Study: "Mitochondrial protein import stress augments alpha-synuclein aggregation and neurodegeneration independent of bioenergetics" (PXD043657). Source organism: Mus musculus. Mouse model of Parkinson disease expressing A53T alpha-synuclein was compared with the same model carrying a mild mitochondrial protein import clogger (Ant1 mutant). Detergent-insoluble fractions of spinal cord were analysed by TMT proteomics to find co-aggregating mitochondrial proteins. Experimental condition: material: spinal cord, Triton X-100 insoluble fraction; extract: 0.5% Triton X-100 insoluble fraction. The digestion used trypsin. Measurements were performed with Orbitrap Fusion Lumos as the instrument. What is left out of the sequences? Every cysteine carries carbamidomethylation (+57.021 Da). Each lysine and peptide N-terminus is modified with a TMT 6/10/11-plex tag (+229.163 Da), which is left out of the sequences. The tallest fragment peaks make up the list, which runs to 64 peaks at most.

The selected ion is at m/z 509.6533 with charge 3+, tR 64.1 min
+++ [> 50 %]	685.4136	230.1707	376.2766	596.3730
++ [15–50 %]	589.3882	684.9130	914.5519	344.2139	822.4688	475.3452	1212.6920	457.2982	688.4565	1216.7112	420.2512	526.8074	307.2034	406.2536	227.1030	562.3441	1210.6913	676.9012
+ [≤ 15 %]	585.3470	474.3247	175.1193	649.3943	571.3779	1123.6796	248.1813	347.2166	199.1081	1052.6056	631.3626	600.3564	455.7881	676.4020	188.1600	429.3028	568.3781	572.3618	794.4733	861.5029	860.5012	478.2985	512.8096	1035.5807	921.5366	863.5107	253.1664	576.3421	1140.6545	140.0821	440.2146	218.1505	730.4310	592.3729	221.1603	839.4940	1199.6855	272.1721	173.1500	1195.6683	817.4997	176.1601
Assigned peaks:
376.2766  y1 +K
475.3452  y2 +V
589.3882  y3 +N
688.4565  y4 +V
817.4997  y5 +E
914.5519  y6 +P
592.3729  y8(2+) +LR
344.2139  b1 +N
457.2982  b2 +L
307.2034  b3(2+) +R
839.4940  b5 +PE
420.2512  b5(2+)
1052.6056  b7 +VN
526.8074  b7(2+)
576.3421  b8(2+) +V
571.3779  y3-H2O
572.3618  y3-NH3
596.3730  b3-NH3
347.2166  b4-NH3(2+)
822.4688  b5-NH3
921.5366  b6-NH3
1035.5807  b7-NH3
429.3028  a2
199.1081  internal-PE-CO
227.1030  internal-PE
440.2146  internal-PEVN
230.1707  cleaved tag
Proposed sequence: NLRPEVNVK
Match confidence: near certain
Mods: only the fixed ones
Intensity explained: 55%
Bonds covered: 8 of 8
Protein match: MKIAA4087 protein (Lama2, Q5DTP0)
Location: 645-653
Species: Mus musculus
Measured neutral mass: 1525.938 Da
Order taken from the database: none